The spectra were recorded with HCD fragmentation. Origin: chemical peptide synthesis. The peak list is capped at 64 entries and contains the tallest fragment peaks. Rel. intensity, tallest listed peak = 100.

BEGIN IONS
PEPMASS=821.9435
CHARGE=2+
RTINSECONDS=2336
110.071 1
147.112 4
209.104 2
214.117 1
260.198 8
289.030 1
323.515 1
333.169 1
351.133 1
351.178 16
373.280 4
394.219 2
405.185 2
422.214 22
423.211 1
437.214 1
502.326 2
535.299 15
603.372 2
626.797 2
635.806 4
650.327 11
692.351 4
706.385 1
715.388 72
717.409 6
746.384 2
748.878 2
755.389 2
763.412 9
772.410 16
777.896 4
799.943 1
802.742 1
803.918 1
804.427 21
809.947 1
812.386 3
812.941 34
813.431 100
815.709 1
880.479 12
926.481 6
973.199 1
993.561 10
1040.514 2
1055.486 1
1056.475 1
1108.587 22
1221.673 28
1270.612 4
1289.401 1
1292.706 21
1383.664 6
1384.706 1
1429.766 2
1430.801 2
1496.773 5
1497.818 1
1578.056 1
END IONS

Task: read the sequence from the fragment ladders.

At charge 2+, a precursor m/z of 821.9435 gives a neutral mass of 1641.872 Da.

y series, read from the C-terminus, beginning at water plus a proton (19.018):
y1 147.112: +128.094 = K
y2 260.198: +113.086 = L/I
y3 373.280: +113.082 = L/I
y4 502.326: +129.046 = E
y5 603.372: +101.046 = T
y6 717.409: +114.037 = N
y7 880.479: +163.070 = Y
y8 993.561: +113.082 = L/I
y9 1108.587: +115.026 = D
y10 1221.673: +113.086 = L/I
y11 1292.706: +71.033 = A
y12 1429.766: +137.060 = H
Step from the last y ion to MH+: 213.11 = a gap, perhaps G + R, or N + V

b ladder as read from the N-terminus, with a proton (1.007) as the base:
b2 214.117: +213.110 = a gap, perhaps G + R, or N + V
b3 351.178: +137.061 = H
b4 422.214: +71.036 = A
b5 535.299: +113.085 = L/I
b6 650.327: +115.028 = D
b7 763.412: +113.085 = L/I
b8 926.481: +163.069 = Y
b9 1040.514: +114.033 = N
b11 1270.612: +230.098 = a gap, perhaps E + T, or M + V
b13 1496.773: +226.161 = a gap consistent with L/I + L/I
From the last b ion to the whole peptide (MH+, less water): 128.10 = K

Reading, N- to C-terminus: [213.110]HALDLYNTELLK (unresolved stretches are given as masses). Mass does not tell L from I, so L stands for either.

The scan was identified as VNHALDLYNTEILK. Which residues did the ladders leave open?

Gap 213.110 -> VN (213.111)
Whole peptide: calculated 1641.873 Da, measured 1641.872.

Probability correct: 99%
What each peak is:
110.071,immonium H
147.112,y1
209.104,int(HA)
214.117,b2
260.198,y2
333.169,b3-H2O
351.178,b3
373.280,y3
394.219,a4
405.185,b4-NH3
422.214,b4
437.214,int(HALD)
502.326,y4
535.299,b5
603.372,y5
626.797,b11-H2O^2
635.806,b11^2
650.327,b6
692.351,b12^2
706.385,y12-H2O^2
715.388,y12^2
717.409,y6
746.384,b7-NH3
748.878,b13^2
763.412,b7
772.410,y13^2
812.941,precursor-H2O^2
813.431,precursor-NH3^2
880.479,y7
926.481,b8
993.561,y8
1040.514,b9
1108.587,y9
1221.673,y10
1270.612,b11
1292.706,y11
1429.766,y12
1496.773,b13